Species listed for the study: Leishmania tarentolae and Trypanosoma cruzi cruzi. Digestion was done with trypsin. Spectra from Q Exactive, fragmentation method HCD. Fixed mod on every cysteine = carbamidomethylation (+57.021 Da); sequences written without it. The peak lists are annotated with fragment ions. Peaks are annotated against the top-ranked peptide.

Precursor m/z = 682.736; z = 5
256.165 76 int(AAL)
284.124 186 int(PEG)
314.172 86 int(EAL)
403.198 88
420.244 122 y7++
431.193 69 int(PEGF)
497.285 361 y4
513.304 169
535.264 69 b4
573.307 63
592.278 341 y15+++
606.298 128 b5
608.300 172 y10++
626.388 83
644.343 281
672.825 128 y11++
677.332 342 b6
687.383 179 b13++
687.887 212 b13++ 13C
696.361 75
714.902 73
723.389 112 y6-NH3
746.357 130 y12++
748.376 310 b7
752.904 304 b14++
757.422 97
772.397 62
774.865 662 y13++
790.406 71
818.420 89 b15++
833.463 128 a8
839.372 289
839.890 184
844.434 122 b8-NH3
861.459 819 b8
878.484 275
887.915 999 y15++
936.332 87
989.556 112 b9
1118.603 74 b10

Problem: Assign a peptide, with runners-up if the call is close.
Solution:
  QRYSAAALKEALAMMPEGFETCDVSRPPQR (prob. 99%)

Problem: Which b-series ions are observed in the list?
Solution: b4, b5, b6, b7, b8, b9, b10, b13, b14 and b15.

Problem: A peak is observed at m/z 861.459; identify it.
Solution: Identity of m/z 861.459: b8 - the first 8 residues (QRYSAAAL), charge 1+.

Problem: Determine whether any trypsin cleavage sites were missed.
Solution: The peptide has 2, after R2 and K9.